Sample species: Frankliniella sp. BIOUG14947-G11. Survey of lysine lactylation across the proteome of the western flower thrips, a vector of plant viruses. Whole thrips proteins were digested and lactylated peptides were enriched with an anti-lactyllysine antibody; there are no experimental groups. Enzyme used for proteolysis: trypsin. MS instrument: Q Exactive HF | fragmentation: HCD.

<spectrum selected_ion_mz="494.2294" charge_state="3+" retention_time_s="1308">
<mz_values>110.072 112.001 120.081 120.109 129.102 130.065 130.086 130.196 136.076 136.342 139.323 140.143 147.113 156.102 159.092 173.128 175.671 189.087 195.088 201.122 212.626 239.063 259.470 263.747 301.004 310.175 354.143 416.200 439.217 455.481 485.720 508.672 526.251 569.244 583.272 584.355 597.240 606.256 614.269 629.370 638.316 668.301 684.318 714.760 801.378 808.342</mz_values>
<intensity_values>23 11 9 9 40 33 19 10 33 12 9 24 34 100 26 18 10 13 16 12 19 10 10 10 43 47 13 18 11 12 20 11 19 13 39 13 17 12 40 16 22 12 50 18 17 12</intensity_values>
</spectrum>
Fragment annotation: 684.318 y6 | 310.175 y2 | 129.102 y1-H2O | 583.272 y5 | 147.113 y1 | 136.076 immonium Y | 159.092 immonium W | 110.072 immonium H | 130.086 y1-NH3 | 526.251 y4 | 597.240 b5 | 569.244 a5 | 189.087 a2 | 354.143 b3 | 439.217 y3
ID: SEHGWK[Lactyl]TGSEYK (90%)
Formula: C65H93N17O23
Precursor error: +2.3 ppm
Matched intensity: 40%
Cleavages seen: 8 of 11
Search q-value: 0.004
Protein match: Vitellogenin-1 (LOC113202497, A0A6J1RUH2)
Position in protein: 18-29
Neutral mass: 1479.666 Da
Cleavage: one end was not made by the enzyme
Stretches of unproven order: S1-H3, G4-W5